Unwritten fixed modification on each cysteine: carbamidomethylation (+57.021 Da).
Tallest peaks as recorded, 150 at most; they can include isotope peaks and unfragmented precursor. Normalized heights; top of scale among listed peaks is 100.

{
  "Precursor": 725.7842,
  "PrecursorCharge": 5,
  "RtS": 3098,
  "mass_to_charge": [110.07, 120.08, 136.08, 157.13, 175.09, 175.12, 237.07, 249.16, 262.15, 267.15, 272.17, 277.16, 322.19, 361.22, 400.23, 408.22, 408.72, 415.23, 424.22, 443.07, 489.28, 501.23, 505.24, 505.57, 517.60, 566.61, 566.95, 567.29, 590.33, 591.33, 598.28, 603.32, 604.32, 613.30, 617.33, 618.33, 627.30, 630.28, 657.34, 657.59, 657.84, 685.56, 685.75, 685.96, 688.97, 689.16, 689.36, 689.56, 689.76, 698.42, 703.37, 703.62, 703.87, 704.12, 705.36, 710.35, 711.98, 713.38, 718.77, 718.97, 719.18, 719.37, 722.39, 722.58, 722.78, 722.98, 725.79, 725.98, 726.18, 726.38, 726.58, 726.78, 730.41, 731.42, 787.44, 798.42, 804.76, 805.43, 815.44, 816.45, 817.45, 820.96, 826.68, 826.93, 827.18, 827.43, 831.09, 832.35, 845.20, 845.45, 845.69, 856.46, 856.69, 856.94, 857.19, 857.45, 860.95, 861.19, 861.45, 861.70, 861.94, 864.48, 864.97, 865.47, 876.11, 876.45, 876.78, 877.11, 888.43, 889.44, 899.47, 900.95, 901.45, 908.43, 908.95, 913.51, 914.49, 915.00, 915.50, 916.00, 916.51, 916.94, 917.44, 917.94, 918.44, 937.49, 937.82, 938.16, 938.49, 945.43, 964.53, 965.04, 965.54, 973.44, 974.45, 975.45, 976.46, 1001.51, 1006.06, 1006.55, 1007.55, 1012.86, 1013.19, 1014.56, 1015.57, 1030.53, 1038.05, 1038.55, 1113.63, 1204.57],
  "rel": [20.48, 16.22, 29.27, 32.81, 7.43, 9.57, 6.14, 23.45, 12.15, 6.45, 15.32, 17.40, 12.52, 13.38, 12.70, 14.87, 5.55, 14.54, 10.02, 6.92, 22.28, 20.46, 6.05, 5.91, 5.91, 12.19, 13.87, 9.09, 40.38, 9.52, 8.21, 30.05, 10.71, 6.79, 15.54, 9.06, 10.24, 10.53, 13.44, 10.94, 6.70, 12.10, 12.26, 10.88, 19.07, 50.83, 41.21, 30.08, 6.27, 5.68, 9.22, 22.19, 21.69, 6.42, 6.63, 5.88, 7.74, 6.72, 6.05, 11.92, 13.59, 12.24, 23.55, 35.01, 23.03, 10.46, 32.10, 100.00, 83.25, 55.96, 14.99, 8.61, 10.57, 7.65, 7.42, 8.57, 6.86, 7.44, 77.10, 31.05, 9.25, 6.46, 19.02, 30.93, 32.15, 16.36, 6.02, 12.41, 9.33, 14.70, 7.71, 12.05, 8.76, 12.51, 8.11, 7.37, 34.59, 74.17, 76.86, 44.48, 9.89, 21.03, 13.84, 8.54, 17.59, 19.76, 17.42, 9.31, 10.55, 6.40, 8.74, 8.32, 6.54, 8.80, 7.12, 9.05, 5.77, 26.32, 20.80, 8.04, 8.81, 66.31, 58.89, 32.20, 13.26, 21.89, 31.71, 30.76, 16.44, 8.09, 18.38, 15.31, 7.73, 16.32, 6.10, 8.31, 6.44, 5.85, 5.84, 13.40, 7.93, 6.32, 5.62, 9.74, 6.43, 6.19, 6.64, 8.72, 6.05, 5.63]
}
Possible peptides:
1. AIHNIFRMTESHLM(ox)VTSQSLRLIDPQTQVSR (probable, 95%)
2. AIHNIFRM(ox)TESHLMVTSQSLRLIDPQTQVSR (outside chance, 5%)
The peaks do not settle the modification site.
PTMs: oxidation on M14; Theoretical neutral mass: 3623.8665 Da; Error: +5.0 ppm; Species: Homo sapiens; Neutral mass: 3623.885 Da; Order taken from the database: A1-H3, N4-E10, S11-L13, Q18-L22, I23-D24, P25-Q26
Peak annotations (best match): 110.07 = imm H, 120.08 = imm F, 157.13 = a2, 175.12 = y1, 262.15 = y2, 322.19 = b3, 361.22 = y3, 408.22 = y7^2, 408.72 = y7^2 iso1, 489.28 = y4, 517.60 = b13^3, 566.61 = b14^3, 566.95 = b14^3 iso1, 567.29 = b14^3 iso2, 590.33 = y5, 591.33 = y5 iso1, 710.35 = b12-H2O^2, 722.39 = precursor-NH3^5, 722.58 = precursor-NH3^5 iso1, 722.78 = precursor-NH3^5 iso2, 722.98 = precursor-NH3^5 iso3, 798.42 = y7-NH3, 804.76 = y21^3, 815.44 = y7, 816.45 = y7 iso1, 817.45 = y7 iso2, 820.96 = y14^2, 861.45 = b22^3, 864.48 = y15^2, 864.97 = y15^2 iso1, 865.47 = y15^2 iso2, 915.00 = y16^2, 915.50 = y16^2 iso1, 916.00 = y16^2 iso2, 937.49 = b24^3, 937.82 = b24^3 iso1, 938.16 = b24^3 iso2, 938.49 = b24^3 iso3, 964.53 = y17^2, 965.04 = y17^2 iso1, 965.54 = y17^2 iso2, 1006.06 = y18-CH4SO^2, 1006.55 = y18-CH4SO^2 iso1, 1038.05 = y18^2, 1038.55 = y18^2 iso1

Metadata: Sample source (organism): Homo sapiens. Peptides were generated by digestion with trypsin. Peptide fragmentation: HCD.